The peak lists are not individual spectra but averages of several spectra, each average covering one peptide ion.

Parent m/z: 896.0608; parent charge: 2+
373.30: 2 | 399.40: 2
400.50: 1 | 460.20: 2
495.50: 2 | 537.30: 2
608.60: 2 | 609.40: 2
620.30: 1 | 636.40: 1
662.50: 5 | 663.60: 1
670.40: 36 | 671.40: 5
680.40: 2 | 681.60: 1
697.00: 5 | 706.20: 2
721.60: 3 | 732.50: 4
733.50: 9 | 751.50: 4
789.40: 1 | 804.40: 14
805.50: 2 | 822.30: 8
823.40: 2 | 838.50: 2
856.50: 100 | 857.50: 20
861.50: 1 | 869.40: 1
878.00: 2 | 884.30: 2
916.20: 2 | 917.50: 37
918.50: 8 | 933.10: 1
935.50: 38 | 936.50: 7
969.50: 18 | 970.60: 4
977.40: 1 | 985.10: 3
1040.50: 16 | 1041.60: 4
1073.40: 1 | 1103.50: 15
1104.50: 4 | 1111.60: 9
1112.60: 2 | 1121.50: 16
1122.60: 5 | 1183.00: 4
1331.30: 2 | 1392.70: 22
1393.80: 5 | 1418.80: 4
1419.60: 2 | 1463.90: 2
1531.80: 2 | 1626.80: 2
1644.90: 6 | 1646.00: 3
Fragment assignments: 460.20: y4, 670.40: y6 +PL, 856.50: y7 +W, 969.50: y8 +L, 1040.50: y9 +A, 1111.60: y10 +A, 1392.70: y13 +PLA, 697.00: y13^2+, 732.50: y14^2+ +A, 680.40: b7, 751.50: b8 +A, 822.30: b9 +A, 935.50: b10 +L, 1121.50: b11 +W, 1418.80: b14 +PLS, 1531.80: b15 +L, 1644.90: b16 +L, 662.50: b7-H2O, 733.50: b8-H2O, 804.40: b9-H2O, 917.50: b10-H2O, 1103.50: b11-H2O, 663.60: b7-H2O 13C, 671.40: y6 13C, 681.60: b7 13C, 805.50: b9-H2O 13C, 823.40: b9 13C, 857.50: y7 13C, 918.50: b10-H2O 13C, 936.50: b10 13C, 970.60: y8 13C, 1041.60: y9 13C, 1104.50: b11-H2O 13C, 1112.60: y10 13C, 1122.60: b11 13C, 1393.80: y13 13C, 1646.00: b16 13C
Assignment: TILAPLAAALWPLSLLK [0.99]
Modified residues: none
Formula: C88H147N19O20
Monoisotopic mass: 1790.1070 Da
Intensity explained: 90%
Backbone bonds with an ion: 11 of 16
Order not fixed by the main ion series: T1-L3, P5-A7, P12-L13

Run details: This sample is of Schizosaccharomyces pombe origin. How were the ions fragmented? By CID. Fragment tolerance: 0.5 m/z.